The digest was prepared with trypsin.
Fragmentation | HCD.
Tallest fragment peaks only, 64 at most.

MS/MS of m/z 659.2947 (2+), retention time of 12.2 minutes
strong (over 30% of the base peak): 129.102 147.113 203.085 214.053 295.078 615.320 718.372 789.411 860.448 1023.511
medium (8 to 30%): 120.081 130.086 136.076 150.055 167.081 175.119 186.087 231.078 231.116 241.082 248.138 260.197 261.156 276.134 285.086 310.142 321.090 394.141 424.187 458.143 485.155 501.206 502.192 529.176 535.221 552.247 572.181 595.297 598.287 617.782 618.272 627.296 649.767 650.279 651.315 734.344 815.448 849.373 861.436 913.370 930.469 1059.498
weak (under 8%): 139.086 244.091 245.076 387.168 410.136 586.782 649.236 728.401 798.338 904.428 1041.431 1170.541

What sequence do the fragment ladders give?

The precursor is at m/z 659.2947, its charge is 2+, and its neutral mass is 1316.575 Da.

y ladder from the C-terminus, baseline water + proton = 19.018:
y1 147.113: +128.095 = K
y2 260.197: +113.084 = L/I
y? 718.372: +458.175 = an unread stretch
y? 789.411: +71.039 = A
y? 860.448: +71.037 = A
y? 1023.511: +163.063 = Y
y? 1170.541: +147.030 = M(+15.99)
From the final y ion to the full peptide (MH+): 147.04 = M(+15.99)

b series from the N-terminal end, starting value H+ (1.007):
b2 295.078: +294.071 = maybe M(+15.99) + M(+15.99)
b3 458.143: +163.065 = Y
b4 529.176: +71.033 = A

Partial sequence: M[+15.9949]M[+15.9949]YAA<gap 458.175>LK. L is written for L/I.

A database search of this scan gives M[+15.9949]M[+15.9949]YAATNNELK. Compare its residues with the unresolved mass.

458.175 = TNNE (calculated 458.176)
Its calculated mass is 1316.574 Da, and the precursor gives 1316.575.

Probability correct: 0.99
Annotated peaks:
129.102  y1-H2O
130.086  y1-NH3
136.076  Y immonium
147.113  y1
231.078  b2-CH4SO
260.197  y2
295.078  b2
394.141  b3-CH4SO
458.143  b3
529.176  b4
627.296  parent-CH4SO(2+)
718.372  y6
789.411  y7
860.448  y8
1023.511  y9
1170.541  y10